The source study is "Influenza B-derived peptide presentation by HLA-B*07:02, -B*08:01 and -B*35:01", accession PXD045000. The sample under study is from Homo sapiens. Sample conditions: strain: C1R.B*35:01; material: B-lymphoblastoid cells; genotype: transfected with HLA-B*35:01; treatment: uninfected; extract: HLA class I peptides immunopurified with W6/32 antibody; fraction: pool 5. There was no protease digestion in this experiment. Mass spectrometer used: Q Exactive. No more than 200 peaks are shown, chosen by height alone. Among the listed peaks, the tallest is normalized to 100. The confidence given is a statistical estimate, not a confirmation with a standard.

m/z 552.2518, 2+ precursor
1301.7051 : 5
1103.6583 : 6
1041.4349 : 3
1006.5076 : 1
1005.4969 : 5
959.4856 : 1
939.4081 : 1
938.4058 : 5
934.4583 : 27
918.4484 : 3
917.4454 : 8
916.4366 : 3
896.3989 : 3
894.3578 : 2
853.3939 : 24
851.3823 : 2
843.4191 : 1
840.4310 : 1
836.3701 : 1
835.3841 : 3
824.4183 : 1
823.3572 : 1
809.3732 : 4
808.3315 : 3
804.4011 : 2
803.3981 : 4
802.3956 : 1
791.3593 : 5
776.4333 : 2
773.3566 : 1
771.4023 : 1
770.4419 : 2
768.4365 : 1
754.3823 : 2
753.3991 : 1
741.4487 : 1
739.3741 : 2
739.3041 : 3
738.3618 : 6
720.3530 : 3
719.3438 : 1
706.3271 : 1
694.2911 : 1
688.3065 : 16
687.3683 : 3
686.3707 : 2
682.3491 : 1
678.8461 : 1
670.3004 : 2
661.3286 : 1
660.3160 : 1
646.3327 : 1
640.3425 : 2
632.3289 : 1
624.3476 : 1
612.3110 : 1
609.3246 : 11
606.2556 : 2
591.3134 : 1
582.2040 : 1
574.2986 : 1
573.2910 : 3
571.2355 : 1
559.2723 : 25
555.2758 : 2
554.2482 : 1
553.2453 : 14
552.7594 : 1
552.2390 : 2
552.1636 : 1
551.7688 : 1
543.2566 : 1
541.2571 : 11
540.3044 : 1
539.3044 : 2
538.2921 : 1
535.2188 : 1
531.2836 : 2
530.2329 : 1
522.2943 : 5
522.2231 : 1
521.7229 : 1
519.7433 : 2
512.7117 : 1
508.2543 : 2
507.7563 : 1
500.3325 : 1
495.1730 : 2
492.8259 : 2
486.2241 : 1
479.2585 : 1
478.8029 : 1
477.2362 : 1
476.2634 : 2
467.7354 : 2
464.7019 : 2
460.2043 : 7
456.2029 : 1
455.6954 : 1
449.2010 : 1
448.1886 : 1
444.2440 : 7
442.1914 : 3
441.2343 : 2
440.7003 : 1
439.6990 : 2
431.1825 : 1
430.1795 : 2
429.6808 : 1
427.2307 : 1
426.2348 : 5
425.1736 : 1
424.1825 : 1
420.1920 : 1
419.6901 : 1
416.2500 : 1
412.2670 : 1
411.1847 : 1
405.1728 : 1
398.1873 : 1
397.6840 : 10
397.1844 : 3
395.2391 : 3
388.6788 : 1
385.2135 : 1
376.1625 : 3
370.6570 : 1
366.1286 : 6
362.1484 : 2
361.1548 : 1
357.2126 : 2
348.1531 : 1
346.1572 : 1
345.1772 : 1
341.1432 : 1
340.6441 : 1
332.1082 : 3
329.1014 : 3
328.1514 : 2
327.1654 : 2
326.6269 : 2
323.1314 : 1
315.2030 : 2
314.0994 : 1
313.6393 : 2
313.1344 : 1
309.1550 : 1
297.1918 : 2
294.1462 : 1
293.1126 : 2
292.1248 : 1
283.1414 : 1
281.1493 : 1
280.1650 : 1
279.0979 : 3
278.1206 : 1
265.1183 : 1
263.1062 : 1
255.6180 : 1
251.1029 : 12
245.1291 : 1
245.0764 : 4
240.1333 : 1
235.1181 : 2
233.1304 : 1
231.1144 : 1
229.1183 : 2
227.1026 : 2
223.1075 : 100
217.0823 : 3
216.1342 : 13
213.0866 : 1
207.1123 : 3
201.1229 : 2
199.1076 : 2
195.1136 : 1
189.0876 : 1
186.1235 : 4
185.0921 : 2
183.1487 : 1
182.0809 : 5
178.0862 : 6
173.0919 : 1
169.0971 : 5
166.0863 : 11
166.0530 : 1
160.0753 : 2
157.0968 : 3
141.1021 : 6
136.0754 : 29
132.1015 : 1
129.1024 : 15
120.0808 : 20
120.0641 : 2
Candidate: SYDESKVEF [high, 99%]
Chemical formula: C49H70N10O19
Mass error: +6.5 ppm
Explained intensity: 45%
Bond coverage: 6 of 8
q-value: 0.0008
Protein match: Arf-GAP with coiled-coil, ANK repeat and PH domain-containing protein 3 (ACAP3, Q96P50)
Position in protein: 253-261
Organism: Homo sapiens
Observed mass: 1102.489 Da
Residues whose order the peaks leave open: S1-Y2, K6-V7
Peak labels:
* 120.0808 = imm(F)
* 136.0754 = imm(Y)
* 166.0863 = y1
* 189.0876 = int. ES-28
* 201.1229 = int. VE-28
* 216.1342 = int. SK
* 217.0823 = int. ES
* 223.1075 = a2
* 229.1183 = int. VE
* 245.0764 = int. DE
* 251.1029 = b2
* 279.0979 = int. YD
* 297.1918 = int. SKV-18
* 314.0994 = int. DES-18
* 315.2030 = int. SKV
* 327.1654 = int. ESK-18
* 332.1082 = int. DES
* 345.1772 = int. ESK
* 357.2126 = int. KVE
* 366.1286 = b3
* 444.2440 = int. ESKV
* 460.2043 = int. DESK
* 495.1730 = b4
* 522.2943 = y4
* 582.2040 = b5
* 591.3134 = y5-18
* 609.3246 = y5
* 720.3530 = y6-18
* 738.3618 = y6
* 791.3593 = b7-18
* 809.3732 = b7
* 835.3841 = y7-18
* 836.3701 = y7-17
* 853.3939 = y7
* 938.4058 = b8
* 939.4081 = b8+i